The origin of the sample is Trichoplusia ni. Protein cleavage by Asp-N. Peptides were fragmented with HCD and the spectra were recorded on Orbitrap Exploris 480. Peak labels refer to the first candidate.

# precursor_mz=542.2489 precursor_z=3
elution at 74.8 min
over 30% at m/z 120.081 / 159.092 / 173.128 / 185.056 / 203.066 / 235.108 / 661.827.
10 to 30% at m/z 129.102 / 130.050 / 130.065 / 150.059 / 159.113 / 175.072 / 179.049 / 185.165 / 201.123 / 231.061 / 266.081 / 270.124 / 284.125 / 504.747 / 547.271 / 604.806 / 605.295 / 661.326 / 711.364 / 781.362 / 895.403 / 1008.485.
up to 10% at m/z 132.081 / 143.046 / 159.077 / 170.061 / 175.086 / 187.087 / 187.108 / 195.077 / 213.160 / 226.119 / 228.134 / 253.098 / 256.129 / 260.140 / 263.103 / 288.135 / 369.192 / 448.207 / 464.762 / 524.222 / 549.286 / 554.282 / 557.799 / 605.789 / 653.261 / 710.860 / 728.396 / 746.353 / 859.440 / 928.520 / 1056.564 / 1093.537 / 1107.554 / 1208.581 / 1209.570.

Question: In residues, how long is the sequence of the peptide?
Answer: Its length is 13 residues.

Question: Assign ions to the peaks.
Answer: y(1) (150.06); y(4) (524.22); y(5) (653.26); y(6) (781.36); y(7) (895.40); y(7)++ (448.21); y(8) (1008.49); y(8)++ (504.75); y(9) (1107.55); y(9)++ (554.28); y(10)++ (604.81); b(2) (231.06); y(12)-H2O++ (746.35); a(2) (203.07); imm. W (159.09)

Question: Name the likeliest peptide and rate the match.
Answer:
  DDWTVINKEKDMM [very high]

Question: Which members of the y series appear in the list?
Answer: y1, y4, y5, y6, y7, y8, y9 and y10.

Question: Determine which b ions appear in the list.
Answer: b2.